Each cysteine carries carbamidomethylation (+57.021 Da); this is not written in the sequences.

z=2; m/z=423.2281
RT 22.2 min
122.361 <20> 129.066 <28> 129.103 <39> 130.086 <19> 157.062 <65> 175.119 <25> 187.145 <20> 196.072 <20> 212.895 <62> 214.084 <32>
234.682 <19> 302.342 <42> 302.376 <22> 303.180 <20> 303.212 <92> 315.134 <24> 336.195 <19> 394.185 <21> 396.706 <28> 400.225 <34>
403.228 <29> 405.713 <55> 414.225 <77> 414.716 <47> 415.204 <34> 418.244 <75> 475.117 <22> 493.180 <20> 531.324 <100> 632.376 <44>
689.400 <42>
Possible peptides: {"(fo)-QGTLDRK": "probable"}
Modifications: formylation on the N-terminus
Chemical formula: C34H60N12O13
Intensity explained: 60%
Bond coverage: 5 of 6
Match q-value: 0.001
Protein: ADP,ATP carrier protein 2 (PET9, P18239)
Neutral mass: 844.442 Da
Peak labels:
* 303.212 = y2 +RK
* 418.244 = y3 +D
* 531.324 = y4 +L
* 632.376 = y5 +T
* 689.400 = y6 +G
* 157.062 = b1 +(fo)-Q
* 214.084 = b2 +G
* 315.134 = b3 +T
* 129.103 = y1-H2O
* 130.086 = y1-NH3
* 336.195 = y6-H2O²⁺
* 196.072 = b2-H2O
* 129.066 = a1
* 414.225 = prec-H2O²⁺
* 414.716 = prec-NH3²⁺

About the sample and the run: The sample was taken from Saccharomyces cerevisiae. Conditions of this sample: material: isolated mitochondria; extract: digitonin-solubilised protein complexes, blue native gel slice; fraction: gel slice 113. Protease for the digest: trypsin. The instrument used was Orbitrap Exploris 480.